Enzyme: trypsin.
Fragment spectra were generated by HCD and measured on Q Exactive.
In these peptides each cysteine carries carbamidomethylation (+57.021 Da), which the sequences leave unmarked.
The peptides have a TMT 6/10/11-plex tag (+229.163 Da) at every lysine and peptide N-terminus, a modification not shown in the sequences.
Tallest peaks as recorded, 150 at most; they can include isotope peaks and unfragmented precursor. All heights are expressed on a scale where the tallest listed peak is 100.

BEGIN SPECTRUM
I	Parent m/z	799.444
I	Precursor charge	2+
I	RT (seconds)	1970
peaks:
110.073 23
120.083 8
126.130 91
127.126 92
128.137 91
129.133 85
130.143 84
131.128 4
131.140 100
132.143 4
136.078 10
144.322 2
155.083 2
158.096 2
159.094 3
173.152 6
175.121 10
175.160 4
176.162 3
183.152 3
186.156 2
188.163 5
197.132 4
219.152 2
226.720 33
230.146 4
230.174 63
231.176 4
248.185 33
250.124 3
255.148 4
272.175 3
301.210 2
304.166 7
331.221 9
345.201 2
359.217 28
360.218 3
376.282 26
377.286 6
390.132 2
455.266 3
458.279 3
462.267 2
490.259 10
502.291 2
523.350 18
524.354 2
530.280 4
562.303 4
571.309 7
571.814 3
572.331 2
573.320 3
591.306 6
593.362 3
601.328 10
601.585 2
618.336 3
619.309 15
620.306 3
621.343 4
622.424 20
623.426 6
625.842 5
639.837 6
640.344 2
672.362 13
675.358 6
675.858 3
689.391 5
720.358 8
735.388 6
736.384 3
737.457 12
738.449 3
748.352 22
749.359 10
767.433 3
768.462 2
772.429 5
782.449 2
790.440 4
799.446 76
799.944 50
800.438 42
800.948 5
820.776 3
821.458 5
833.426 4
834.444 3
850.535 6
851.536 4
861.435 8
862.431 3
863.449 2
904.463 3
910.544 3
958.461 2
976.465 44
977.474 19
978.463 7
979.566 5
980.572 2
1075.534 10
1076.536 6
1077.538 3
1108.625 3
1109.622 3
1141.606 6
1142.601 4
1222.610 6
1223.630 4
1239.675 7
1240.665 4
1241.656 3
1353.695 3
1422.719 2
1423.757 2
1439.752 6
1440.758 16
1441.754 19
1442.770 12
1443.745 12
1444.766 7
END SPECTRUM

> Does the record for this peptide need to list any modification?
Negative.

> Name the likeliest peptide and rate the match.
#1 EMEEIDVFK: 99%

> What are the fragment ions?
131.14 [reporter ion]; 127.13 [reporter ion]; 128.14 [reporter ion]; 126.13 [reporter ion]; 129.13 [reporter ion]; 130.14 [reporter ion]; 799.45 [precursor++]; 230.17 [tag ion]; 799.94 [precursor++ 13C]; 976.47 [b6]; 800.44 [precursor++ 13C2]; 359.22 [b1]; 376.28 [y1]; 748.35 [b4]; 622.42 [y3]; 977.47 [b6 13C]; 523.35 [y2]; 619.31 [b3]; 737.46 [y4]; 1075.53 [b7]; 749.36 [b4 13C]; 490.26 [b2]; 331.22 [a1]; 120.08 [Imm-F]; 861.44 [b5]; 720.36 [a4]; 978.46 [b6 13C2]; 1239.68 [y8]; 1076.54 [b7 13C]; 1222.61 [b8]; 377.29 [y1 13C]; 591.31 [a3]; 623.43 [y3 13C]; 850.54 [y5]; 979.57 [y6]; 800.95 [precursor++ 13C3]; 132.14 [reporter ion 13C]; 231.18 [tag ion 13C]; 1223.63 [b8 13C]; 1240.67 [y8 13C]; 851.54 [y5 13C]; 790.44 [precursor-H2O++]; 1077.54 [b7 13C2]; 1109.62 [y7 13C]; 738.45 [y4 13C]; 360.22 [b1 13C]; 1241.66 [y8 13C2]; 620.31 [b3 13C]; 1108.63 [y7]; 862.43 [b5 13C]; 980.57 [y6 13C]; 524.35 [y2 13C]; 863.45 [b5 13C2]; 958.46 [b6-H2O]; 390.13 [internal-MEE]; 462.27 [a2]

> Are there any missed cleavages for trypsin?
No.

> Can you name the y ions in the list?
y1, y2, y3, y4, y5, y6, y7 and y8.